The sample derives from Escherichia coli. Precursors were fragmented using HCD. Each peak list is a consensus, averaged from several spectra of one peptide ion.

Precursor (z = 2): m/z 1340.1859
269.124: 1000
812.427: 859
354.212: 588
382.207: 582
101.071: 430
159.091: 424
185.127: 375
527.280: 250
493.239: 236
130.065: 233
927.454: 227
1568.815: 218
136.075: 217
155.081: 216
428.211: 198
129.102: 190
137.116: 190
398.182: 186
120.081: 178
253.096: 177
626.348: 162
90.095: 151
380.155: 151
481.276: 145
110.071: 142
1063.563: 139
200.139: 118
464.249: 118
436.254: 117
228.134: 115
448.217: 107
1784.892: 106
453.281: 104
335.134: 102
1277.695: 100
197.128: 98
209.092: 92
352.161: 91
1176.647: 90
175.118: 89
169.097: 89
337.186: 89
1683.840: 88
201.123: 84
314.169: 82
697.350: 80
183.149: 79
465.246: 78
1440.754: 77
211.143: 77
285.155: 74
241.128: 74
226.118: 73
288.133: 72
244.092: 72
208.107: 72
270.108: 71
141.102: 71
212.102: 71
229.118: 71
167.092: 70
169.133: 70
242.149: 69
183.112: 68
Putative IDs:
#1 WTQPGNIVTNGAYTLK[Label:13C(6)15N(2)]DWVVNER[Label:13C(6)15N(4)] (confidence 99%)
PTMs: a heavy SILAC label on K16 and a heavy SILAC label on R23
Bonds covered: 13 of 22
Species: Escherichia coli
Order not fixed by the main ion series: W1-T2, Q3-N10, G11-A12
Peak annotations: 101.071 [immonium Q] | 136.075 [immonium Y] | 159.091 [immonium W] | 185.127 [y1] | 269.124 [int PGN] | 285.155 [int GNI] | 288.133 [b2] | 314.169 [y2] | 382.207 [int PGNI] | 398.182 [b3-H2O] | 428.211 [y3] | 481.276 [int PGNIV] | 527.280 [y4] | 626.348 [y5] | 812.427 [y6] | 927.454 [y7] | 1063.563 [y8] | 1176.647 [y9] | 1277.695 [y10] | 1440.754 [y11] | 1568.815 [y13]